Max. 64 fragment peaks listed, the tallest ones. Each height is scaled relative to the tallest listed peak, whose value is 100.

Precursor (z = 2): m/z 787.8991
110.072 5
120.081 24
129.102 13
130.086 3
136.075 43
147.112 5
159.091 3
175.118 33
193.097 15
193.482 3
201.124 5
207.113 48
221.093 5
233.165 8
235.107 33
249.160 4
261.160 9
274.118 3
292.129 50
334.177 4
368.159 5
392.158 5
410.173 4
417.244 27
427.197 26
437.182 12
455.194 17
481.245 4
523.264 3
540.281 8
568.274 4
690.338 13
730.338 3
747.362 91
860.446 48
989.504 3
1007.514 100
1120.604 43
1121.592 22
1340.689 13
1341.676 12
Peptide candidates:
1) SFGYIFLGGTDLER (high)
Elemental formula: C73H107N17O22; Precursor error: +3.8 ppm; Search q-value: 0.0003; Stretches of unproven order: S1-F2, G9-D11, L12-E13
Annotated peaks: 120.08 [immonium F] | 136.08 [immonium Y] | 175.12 [y1+] | 193.10 [internal GY-CO] | 207.11 [a2+] | 221.09 [internal GY] | 233.17 [internal IF-CO] | 235.11 [b2+] | 261.16 [internal IF] | 274.12 [b3-H2O+] | 292.13 [b3+] | 334.18 [internal GYI] | 368.16 [internal FGY] | 417.24 [y3+] | 427.20 [a4+] | 437.18 [b4-H2O+] | 455.19 [b4+] | 481.25 [internal FGYI] | 540.28 [a5+] | 568.27 [b5+] | 690.34 [y6+] | 730.34 [y7-NH3+] | 747.36 [y7+] | 860.45 [y8+] | 989.50 [y9-H2O+] | 1007.51 [y9+] | 1120.60 [y10+] | 1340.69 [y12+]

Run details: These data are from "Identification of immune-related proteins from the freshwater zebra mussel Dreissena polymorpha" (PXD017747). The sample was taken from Dreissena polymorpha. Proteins were digested with trypsin. Note that the instrument was Q Exactive HF.